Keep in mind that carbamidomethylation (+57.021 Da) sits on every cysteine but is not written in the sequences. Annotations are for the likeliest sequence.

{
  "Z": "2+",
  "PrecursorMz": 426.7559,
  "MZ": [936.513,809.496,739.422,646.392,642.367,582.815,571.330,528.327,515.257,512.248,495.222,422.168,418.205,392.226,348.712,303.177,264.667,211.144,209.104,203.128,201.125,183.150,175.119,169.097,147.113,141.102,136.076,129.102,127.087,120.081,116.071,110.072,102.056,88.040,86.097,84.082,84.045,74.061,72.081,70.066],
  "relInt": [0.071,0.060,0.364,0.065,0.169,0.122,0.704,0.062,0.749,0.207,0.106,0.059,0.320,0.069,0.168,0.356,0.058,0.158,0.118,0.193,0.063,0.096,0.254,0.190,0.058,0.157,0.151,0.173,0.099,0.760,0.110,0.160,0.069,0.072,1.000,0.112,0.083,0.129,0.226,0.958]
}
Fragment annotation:
y1 175.12
y4 571.33
y5 642.37
y6 739.42
b2 211.14
a2 183.15
int. PA-CO 141.10
int. PA 169.10
imm(P) 70.07
imm(Q-NH3) 84.05
imm(L/I) 86.10
Best match: LPAPQK[+43.0058]R, probable
Formula: C37H65N13O10 | Explained intensity: 45% | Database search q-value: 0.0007 | Neutral mass: 851.497 Da

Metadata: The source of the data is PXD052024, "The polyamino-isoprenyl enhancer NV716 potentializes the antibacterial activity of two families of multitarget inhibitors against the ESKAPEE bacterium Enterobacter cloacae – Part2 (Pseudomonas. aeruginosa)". Sample: Pseudomonas aeruginosa BWHPSA046. Target proteins of the cyclophostin/cyclipostin analog inhibitor probe CyC32yne were captured from a total lysate of Pseudomonas aeruginosa PAO1 by click-chemistry activity-based protein profiling. Probe-treated lysate was compared with a DMSO control lysate by label-free proteomics. The sample: strain: PAO1; material: total cell lysate; extract: streptavidin enrichment of desthiobiotin-clicked proteins. Peptides were produced with trypsin as the protease. The mass spectrometer used for acquisition was Q Exactive Plus. Fragments with a clear isotope pattern were recalculated as singly charged ions.